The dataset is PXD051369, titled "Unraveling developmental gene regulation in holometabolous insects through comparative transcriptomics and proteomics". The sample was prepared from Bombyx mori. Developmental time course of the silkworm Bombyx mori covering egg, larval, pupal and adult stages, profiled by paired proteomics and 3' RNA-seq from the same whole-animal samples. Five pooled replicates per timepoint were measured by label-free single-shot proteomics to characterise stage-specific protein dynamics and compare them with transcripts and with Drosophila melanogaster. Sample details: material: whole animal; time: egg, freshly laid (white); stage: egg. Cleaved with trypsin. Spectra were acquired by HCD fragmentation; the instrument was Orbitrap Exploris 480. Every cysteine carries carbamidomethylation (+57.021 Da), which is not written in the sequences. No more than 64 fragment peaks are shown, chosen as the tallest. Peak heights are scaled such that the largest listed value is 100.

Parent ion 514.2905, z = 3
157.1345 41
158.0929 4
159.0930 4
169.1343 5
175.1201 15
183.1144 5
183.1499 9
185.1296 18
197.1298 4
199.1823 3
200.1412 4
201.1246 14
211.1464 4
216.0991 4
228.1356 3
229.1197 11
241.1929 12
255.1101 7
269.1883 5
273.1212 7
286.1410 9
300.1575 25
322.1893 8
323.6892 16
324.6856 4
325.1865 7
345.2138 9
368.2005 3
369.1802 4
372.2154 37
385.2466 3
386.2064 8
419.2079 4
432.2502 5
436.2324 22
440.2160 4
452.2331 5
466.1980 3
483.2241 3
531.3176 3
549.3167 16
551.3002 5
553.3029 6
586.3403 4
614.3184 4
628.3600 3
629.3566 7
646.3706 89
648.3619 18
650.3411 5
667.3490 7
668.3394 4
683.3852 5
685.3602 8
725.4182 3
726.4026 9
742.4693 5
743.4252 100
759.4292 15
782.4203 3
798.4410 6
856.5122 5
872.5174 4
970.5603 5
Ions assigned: y1 (175.1201), y2 (322.1893), y4 (436.2324), y5 (549.3167), y6 (646.3706), y6²⁺ (323.6892), y7 (743.4252), y7²⁺ (372.2154), y8 (856.5122), y9 (970.5603), b2 (185.1296), b3 (300.1575), b7 (685.3602), b8 (798.4410), y1-NH3 (158.0929), y4-NH3 (419.2079), y7-NH3 (726.4026), b6-H2O (553.3029), b7-H2O (667.3490), a2 (157.1345), internal-LP-CO (183.1499), internal-NL-CO (200.1412), internal-LD-CO (201.1246), internal-LP (211.1464), internal-TN (216.0991), internal-NL (228.1356), internal-LD (229.1197), internal-GTN-H2O (255.1101), internal-GTN (273.1212), internal-DLG (286.1410), internal-NLP (325.1865), internal-LGTN (386.2064)
Peptide matches: {"ALDLGTNLPPLGGFR": 0.99}
PTMs: none; Formula: C70H113N19O20; Monoisotopic mass: 1539.8409 Da; Mass error: +5.7 ppm; Bond coverage: 10 of 14; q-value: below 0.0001; Source protein: Peroxiredoxin-5 (732921, Q1HQ45); Taxon: Bombyx mori; Precursor neutral mass: 1539.850 Da